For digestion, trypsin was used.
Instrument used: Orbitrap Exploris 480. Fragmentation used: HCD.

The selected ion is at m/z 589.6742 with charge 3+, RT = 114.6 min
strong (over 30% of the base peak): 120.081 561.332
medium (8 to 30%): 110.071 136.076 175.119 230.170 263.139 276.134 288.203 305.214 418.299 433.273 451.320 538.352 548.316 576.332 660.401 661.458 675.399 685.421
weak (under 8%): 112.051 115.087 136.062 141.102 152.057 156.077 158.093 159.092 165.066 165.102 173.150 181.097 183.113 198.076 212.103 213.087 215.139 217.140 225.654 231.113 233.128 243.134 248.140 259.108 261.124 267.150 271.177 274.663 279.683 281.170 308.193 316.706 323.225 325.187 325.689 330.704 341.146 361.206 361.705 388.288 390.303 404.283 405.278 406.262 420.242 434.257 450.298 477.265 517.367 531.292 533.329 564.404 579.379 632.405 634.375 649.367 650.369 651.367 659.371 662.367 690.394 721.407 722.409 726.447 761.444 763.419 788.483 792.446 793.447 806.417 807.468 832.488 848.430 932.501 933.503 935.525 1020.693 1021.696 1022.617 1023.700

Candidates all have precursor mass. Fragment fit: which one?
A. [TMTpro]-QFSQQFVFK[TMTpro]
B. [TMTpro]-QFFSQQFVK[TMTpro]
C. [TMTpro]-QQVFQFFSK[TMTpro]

Answer: C

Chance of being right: 99%
Ion assignments: y1 = 451.320 | y2 = 538.352 | y3 = 685.421 | y4 = 832.488 | b1 = 433.273 | b2 = 561.332 | b3 = 660.401 | b4 = 807.468 | b5 = 935.525 | a1 = 405.278 | a3 = 632.405 | imm F = 120.081 | intact tag = 305.214